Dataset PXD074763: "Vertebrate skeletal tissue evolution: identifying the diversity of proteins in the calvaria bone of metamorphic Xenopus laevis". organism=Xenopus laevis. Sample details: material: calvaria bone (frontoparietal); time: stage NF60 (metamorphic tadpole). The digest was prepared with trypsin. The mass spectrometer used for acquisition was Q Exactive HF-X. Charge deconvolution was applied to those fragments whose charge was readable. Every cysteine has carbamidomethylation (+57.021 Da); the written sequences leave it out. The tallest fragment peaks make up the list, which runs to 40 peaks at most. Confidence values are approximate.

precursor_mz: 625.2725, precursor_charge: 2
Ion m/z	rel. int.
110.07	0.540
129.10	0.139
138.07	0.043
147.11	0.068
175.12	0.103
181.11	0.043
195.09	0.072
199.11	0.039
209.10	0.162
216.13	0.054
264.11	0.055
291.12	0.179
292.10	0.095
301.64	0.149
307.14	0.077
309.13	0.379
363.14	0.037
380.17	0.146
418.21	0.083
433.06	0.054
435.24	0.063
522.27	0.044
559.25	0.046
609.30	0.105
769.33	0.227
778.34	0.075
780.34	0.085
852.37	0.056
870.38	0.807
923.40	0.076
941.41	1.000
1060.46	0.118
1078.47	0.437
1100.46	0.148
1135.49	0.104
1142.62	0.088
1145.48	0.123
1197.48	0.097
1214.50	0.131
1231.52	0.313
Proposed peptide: NGHATCSSPYR (prob. 99%)
Modified residues: only the fixed ones; Elemental formula: C50H76N18O18S; Theoretical neutral mass: 1248.5306 Da; Error: -0.1 ppm; Share of listed intensity explained: 74%; Bonds covered: 9 of 10; Protein match: Sushi repeat-containing protein SRPX (srpx.L, A0A974DMJ7); Residues: 55-65; Organism: Xenopus laevis; Precursor neutral mass: 1248.530 Da; Stretches of unproven order: P9-Y10
Fragment assignments: 175.12 (y1); 435.24 (y3); 522.27 (y4); 609.30 (y5); 769.33 (y6); 870.38 (y7); 941.41 (y8); 1078.47 (y9); 1135.49 (y10); 309.13 (b3); 380.17 (b4); 418.21 (y3-NH3); 852.37 (y7-H2O); 923.40 (y8-H2O); 1060.46 (y9-H2O); 559.25 (y10-H2O^2); 291.12 (b3-H2O); 292.10 (b3-NH3); 363.14 (b4-NH3); 181.11 (internal-HA-CO); 195.09 (internal-GH); 209.10 (internal-HA); 110.07 (H immonium)